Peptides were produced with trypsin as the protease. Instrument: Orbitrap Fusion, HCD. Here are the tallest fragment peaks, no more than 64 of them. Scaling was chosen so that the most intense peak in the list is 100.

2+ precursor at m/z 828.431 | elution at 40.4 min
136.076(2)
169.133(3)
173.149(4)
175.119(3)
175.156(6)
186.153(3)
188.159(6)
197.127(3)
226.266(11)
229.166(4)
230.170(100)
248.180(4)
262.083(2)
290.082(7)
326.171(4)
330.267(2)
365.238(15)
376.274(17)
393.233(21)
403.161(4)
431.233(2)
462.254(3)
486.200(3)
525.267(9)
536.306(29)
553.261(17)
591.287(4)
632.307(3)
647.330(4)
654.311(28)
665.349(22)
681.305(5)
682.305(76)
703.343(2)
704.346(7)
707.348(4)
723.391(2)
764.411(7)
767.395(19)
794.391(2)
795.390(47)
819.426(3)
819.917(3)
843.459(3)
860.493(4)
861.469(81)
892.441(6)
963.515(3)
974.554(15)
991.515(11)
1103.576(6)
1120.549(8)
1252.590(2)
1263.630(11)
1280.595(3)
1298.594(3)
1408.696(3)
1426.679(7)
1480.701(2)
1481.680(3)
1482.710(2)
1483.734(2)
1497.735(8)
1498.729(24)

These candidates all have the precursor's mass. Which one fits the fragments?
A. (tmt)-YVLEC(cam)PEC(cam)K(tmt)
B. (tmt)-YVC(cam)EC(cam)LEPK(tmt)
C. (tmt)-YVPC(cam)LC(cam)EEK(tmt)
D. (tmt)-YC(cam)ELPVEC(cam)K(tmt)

Answer: D
Per candidate, the matched b and y ions number 9 for A, 5 for B, 6 for C and 18 for D.

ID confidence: very high, 99%
Marked peaks:
Imm-Y 136.076
internal PV-CO 169.133
internal PV 197.127
whole tag 230.170
internal C(cam)E-CO 262.083
internal C(cam)E 290.082
internal PVE 326.171
a1 365.238
y1 376.274
b1 393.233
internal C(cam)EL 403.161
y5²⁺ 431.233
internal PVEC(cam) 486.200
a2 525.267
y2 536.306
b2 553.261
y8²⁺ 632.307
y3-H2O 647.330
a3 654.311
y3 665.349
b3 682.305
y4 764.411
a4 767.395
b4 795.390
parent-H2O²⁺ 819.426
parent-NH3²⁺ 819.917
y5-H2O 843.459
y5 861.469
b5 892.441
a6 963.515
y6 974.554
b6 991.515
y7 1103.576
b7 1120.549
a8 1252.590
y8 1263.630
b8 1280.595